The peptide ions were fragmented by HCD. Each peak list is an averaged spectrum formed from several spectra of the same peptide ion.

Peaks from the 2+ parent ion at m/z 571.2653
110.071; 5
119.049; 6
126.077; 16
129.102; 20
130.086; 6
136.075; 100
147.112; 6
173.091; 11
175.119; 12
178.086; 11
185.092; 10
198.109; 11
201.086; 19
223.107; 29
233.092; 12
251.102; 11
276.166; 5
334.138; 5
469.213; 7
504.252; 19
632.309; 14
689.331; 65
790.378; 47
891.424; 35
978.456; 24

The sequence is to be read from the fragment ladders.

Since the precursor at m/z 571.2653 has charge 2+, its neutral mass is 1140.516 Da.

Reading from the C-terminal end, the y series starts at water plus a proton (19.018):
y1 175.119: +156.101 = R
y2 276.166: +101.047 = T
y4 504.252: +228.086 = a gap, perhaps M + P, or N + N
y5 632.309: +128.057 = Q
y6 689.331: +57.022 = G
y7 790.378: +101.047 = T
y8 891.424: +101.046 = T
y9 978.456: +87.032 = S
From the last y ion up to MH+: 163.07 = Y

Partial sequence: YSTTGQ(228.086 Da)TR.

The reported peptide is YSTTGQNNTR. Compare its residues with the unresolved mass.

- NN: calculated 228.086, observed 228.086
Total: 1140.516 Da calculated, 1140.516 Da from the precursor.

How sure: 0.99
Marked peaks:
136.075,imm(Y)
689.331,y6
790.378,y7
891.424,y8
223.107,a2
978.456,y9
504.252,y4
632.309,y5
175.119,y1
233.092,b2-18
251.102,b2
276.166,y2
334.138,b3-18